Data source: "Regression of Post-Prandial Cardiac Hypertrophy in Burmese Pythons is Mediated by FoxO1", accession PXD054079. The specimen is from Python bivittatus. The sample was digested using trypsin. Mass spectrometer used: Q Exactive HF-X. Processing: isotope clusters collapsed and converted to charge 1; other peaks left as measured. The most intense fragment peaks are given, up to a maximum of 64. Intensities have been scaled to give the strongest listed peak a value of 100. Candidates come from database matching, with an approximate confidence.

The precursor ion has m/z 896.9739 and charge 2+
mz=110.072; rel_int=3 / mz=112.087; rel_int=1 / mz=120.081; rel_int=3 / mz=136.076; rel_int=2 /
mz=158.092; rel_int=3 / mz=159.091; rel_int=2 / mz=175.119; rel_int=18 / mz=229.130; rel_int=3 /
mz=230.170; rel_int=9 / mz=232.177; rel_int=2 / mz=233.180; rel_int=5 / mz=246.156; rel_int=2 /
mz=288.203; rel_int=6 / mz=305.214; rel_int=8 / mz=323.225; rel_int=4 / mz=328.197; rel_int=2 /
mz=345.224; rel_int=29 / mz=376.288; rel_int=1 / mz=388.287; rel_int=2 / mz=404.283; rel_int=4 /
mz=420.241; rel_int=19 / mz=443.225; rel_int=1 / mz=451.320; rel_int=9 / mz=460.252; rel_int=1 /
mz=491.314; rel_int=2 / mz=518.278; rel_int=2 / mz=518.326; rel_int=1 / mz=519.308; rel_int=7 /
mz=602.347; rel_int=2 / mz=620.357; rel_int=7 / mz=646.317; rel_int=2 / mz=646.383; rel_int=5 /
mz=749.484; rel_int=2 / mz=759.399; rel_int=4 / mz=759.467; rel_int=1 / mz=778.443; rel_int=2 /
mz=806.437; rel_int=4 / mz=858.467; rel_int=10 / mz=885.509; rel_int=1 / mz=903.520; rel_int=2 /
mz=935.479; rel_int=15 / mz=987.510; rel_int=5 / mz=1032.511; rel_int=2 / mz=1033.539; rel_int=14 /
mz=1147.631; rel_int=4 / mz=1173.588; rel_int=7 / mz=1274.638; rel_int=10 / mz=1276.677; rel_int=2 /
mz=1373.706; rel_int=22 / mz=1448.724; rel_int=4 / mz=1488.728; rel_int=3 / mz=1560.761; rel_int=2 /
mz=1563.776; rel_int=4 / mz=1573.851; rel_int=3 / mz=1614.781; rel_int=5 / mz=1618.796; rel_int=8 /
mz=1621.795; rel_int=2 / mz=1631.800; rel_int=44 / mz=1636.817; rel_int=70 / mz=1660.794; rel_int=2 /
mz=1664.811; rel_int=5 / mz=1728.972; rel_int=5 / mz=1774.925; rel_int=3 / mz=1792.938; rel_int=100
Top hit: [TMTpro]-DVTWEVLEGDVAR
Probability correct: 99%
Formula: C73[13C]7H126N18[15N]2O26
Calculated monoisotopic mass: 1791.9328 Da
Error: +0.3 ppm
Explained intensity: 56%
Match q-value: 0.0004
Protein match: Lupus La protein (SSB, A0A9F2R6I9)
Species: Python bivittatus
Neutral mass: 1791.933 Da
Order not fixed by the main ion series: none
Marked peaks: 112.087 [R-NH3 immonium]; 158.092 [y(1)-NH3]; 159.091 [W immonium]; 175.119 [y(1)]; 229.130 [y(2)-NH3]; 246.156 [y(2)]; 305.214 [whole tag]; 328.197 [y(3)-NH3]; 345.224 [y(3)]; 420.241 [b(1)]; 443.225 [y(4)-NH3]; 460.252 [y(4)]; 491.314 [a(2)]; 519.308 [b(2)]; 602.347 [b(3)-H2O]; 620.357 [b(3)]; 646.317 [y(6)]; 759.399 [y(7)]; 778.443 [a(4)]; 806.437 [b(4)]; 858.467 [y(8)]; 935.479 [b(5)]; 987.510 [y(9)]; 1147.631 [b(7)]; 1173.588 [y(10)]; 1274.638 [y(11)]; 1276.677 [b(8)]; 1373.706 [y(12)]; 1448.724 [b(10)]; 1792.938 [parent]